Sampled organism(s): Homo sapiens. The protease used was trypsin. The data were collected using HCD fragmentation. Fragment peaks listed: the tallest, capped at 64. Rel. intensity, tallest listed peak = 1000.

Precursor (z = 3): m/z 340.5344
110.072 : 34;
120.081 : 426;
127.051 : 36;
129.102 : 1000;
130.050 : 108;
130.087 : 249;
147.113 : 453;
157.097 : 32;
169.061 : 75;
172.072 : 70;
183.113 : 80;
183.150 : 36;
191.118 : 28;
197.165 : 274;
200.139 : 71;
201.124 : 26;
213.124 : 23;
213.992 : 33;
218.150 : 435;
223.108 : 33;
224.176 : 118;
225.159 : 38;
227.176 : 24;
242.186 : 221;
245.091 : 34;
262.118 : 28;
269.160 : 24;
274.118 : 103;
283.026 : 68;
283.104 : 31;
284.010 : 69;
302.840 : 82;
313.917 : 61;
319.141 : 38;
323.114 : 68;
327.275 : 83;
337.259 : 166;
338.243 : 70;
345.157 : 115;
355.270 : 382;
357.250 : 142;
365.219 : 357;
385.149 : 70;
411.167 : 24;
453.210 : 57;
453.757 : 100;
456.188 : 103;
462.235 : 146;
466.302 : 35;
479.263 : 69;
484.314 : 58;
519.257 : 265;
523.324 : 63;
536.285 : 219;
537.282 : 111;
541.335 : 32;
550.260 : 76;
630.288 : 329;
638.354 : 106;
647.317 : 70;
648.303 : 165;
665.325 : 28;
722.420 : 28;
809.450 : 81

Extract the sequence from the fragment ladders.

A precursor at m/z 340.5344 with charge 3+ means a neutral mass of 1018.581 Da.

Reading the y ions from the C-terminus, with water plus a proton (19.018) as the start:
y1 147.113: +128.095 = K
y2 218.150: +71.037 = A
y3 365.219: +147.069 = F
y4 479.263: +114.044 = N
y5 536.285: +57.022 = G
y6 665.325: +129.040 = E
Gap between the last y ion and the whole peptide (MH+): 354.26 = a gap (residues unknown)

b series, read from the N-terminus, beginning at a proton (1.007):
b2 242.186: +241.179 = a gap, perhaps K + L/I
b3 355.270: +113.084 = L/I
b4 484.314: +129.044 = E
b5 541.335: +57.021 = G

The steps fix <gap 241.179>LEGNFAK, where a mass stands for residues that they leave open. Each L may be isoleucine.

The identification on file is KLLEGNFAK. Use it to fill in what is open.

241.179 Da is KL, whose residues add up to 241.179.
Calculated mass 1018.581 Da; observed 1018.581 Da.

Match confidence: 99%
Fragment annotation: 120.081 (imm. F) | 129.102 (y1-H2O) | 130.087 (y1-NH3) | 147.113 (y1) | 172.072 (internal GN) | 183.113 (y3^2+) | 200.139 (y2-H2O) | 201.124 (y2-NH3) | 218.150 (y2) | 224.176 (b2-H2O) | 225.159 (b2-NH3) | 227.176 (internal LL) | 242.186 (b2) | 262.118 (internal NF) | 319.141 (internal GNF) | 327.275 (a3) | 337.259 (b3-H2O) | 338.243 (b3-NH3) | 355.270 (b3) | 365.219 (y3) | 462.235 (y4-NH3) | 466.302 (b4-H2O) | 479.263 (y4) | 484.314 (b4) | 519.257 (y5-NH3) | 523.324 (b5-H2O) | 536.285 (y5) | 541.335 (b5) | 638.354 (b6-NH3) | 647.317 (y6-H2O) | 648.303 (y6-NH3) | 665.325 (y6)